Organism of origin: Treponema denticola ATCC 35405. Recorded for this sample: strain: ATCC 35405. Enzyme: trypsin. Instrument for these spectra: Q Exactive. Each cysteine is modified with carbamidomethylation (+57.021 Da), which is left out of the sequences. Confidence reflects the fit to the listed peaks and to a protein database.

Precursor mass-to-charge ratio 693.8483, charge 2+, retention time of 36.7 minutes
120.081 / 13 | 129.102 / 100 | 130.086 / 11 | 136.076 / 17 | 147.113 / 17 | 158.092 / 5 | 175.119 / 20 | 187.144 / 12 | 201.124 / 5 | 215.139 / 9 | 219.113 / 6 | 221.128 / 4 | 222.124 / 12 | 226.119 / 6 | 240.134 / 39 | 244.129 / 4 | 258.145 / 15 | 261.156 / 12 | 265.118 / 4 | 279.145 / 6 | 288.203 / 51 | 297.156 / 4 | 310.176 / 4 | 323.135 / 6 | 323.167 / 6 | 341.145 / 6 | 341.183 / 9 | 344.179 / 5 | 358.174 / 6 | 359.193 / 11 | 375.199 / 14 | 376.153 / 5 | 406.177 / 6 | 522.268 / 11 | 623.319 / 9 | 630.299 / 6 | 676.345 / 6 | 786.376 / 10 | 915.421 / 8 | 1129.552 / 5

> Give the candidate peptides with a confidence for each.
EKTIEYTFNNK, probability 0.99

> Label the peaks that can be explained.
y1 (147.113), y2 (261.156), y3 (375.199), y4 (522.268), y5 (623.319), y6 (786.376), y7 (915.421), y9 (1129.552), b2 (258.145), b3 (359.193), y1-H2O (129.102), y1-NH3 (130.086), y2-NH3 (244.129), y3-NH3 (358.174), b2-H2O (240.134), b3-H2O (341.183), int. TI-CO (187.144), int. TI (215.139), int. YT (265.118), int. TIE (344.179), imm. F (120.081), imm. Y (136.076)